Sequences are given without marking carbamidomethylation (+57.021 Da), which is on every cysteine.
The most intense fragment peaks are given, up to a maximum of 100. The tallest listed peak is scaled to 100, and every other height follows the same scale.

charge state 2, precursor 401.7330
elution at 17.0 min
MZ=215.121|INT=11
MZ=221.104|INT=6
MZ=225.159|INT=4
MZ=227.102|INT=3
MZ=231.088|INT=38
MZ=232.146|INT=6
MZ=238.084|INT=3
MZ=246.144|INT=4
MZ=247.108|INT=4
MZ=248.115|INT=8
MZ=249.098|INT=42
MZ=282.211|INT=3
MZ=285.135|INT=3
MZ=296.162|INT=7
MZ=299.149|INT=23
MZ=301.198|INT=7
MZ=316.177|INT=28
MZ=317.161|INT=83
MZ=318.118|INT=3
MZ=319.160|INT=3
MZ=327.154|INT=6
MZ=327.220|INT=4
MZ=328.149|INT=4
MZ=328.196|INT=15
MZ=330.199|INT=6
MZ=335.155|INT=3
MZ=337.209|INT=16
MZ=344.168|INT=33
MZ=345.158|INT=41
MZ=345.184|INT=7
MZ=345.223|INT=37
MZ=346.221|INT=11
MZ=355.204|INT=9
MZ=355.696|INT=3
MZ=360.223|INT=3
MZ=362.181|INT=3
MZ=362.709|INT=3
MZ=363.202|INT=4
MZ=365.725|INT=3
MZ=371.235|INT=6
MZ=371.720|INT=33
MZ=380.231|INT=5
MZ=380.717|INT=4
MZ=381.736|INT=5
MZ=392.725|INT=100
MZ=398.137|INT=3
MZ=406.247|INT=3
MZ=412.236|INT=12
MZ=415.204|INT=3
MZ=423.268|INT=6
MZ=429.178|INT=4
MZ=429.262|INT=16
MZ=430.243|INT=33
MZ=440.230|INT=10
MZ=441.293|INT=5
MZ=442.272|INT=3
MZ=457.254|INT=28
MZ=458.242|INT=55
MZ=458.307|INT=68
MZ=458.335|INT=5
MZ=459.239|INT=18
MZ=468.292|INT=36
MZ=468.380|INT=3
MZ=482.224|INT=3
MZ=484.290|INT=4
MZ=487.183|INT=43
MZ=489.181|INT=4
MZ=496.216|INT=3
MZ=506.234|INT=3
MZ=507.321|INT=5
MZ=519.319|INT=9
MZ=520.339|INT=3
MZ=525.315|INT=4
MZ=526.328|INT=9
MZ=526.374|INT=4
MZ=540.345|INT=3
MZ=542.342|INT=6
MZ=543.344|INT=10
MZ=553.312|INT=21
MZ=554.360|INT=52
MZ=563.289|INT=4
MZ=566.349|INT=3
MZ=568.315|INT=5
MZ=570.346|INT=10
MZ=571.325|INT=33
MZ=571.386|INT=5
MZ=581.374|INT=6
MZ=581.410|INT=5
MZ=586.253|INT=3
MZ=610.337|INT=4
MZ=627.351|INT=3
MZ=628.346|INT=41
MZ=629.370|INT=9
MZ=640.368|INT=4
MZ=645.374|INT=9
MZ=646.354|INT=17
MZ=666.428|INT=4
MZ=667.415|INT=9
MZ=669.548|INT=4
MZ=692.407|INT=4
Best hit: MNVLLGR
Confidence: moderate
Peak annotations:
317.161  a3
328.196  y3-NH3
345.158  b3
345.223  y3
392.725  prec-H2O++
430.243  a4
440.230  b4-H2O
458.242  b4
458.307  y4
540.345  y5-NH3
553.312  b5-H2O
571.325  b5
610.337  b6-H2O
628.346  b6

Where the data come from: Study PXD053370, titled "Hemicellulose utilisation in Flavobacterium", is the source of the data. Organism of origin: Flavobacterium sp. F52. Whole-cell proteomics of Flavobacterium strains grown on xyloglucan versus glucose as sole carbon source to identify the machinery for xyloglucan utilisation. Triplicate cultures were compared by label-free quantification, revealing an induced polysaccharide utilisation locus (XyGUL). Sample conditions: strain: DSM2064 (UW101); material: whole cells; medium: minimal A medium with xyloglucan. The digest was prepared with trypsin. Acquisition was done on Orbitrap Fusion.